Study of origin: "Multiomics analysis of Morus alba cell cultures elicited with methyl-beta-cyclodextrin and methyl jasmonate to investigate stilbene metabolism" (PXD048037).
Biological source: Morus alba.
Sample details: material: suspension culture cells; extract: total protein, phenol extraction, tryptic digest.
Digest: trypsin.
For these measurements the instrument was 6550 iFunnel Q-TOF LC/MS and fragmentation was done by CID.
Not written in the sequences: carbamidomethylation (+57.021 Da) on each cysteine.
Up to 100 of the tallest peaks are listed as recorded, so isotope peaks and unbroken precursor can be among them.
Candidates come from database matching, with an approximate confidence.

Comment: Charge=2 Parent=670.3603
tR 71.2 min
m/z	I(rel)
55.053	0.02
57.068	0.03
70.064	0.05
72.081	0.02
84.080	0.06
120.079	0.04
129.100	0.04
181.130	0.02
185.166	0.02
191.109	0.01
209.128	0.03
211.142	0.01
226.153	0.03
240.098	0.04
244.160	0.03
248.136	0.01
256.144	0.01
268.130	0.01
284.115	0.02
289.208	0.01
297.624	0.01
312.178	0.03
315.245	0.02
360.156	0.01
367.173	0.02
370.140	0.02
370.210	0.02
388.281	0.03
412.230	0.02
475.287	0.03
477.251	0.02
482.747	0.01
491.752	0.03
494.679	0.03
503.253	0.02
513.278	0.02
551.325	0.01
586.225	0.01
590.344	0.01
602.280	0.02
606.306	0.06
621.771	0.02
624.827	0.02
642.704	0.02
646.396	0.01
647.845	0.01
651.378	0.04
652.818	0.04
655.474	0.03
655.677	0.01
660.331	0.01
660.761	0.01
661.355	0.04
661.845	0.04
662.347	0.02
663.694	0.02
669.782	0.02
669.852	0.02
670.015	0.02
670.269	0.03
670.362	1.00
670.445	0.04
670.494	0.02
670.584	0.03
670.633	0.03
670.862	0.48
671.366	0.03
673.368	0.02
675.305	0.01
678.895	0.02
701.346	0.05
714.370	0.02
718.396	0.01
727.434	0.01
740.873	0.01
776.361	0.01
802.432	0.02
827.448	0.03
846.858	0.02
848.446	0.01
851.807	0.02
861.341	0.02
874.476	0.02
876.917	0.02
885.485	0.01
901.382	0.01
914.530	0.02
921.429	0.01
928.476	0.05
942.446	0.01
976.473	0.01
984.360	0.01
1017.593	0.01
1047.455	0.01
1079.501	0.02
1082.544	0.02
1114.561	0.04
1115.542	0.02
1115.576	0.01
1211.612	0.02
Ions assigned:
mz,ion
928.476,y8
1114.561,y9
1211.612,y10
606.306,y10++
226.153,b2
412.230,b3
513.278,b4
874.476,b7
209.128,b2-NH3
661.355,prec-H2O++
661.845,prec-NH3++
70.064,imm(P)
84.080,imm(K-NH3)
120.079,imm(F)
662.347,prec-NH3++ iso1
Best match: KPWTLTFSFGR
Match probability: 99%
Alternative assignments: none
Modified residues: none; Elemental formula: C65H94N16O15; Theoretical neutral mass: 1338.7085 Da; Mass error: -1.8 ppm; Explained intensity: 14%; Bond coverage: 5 of 10; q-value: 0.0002; Source protein: Fructose-bisphosphate aldolase (L484_013808, W9QQH1); Residues: 288-298; Precursor neutral mass: 1338.706 Da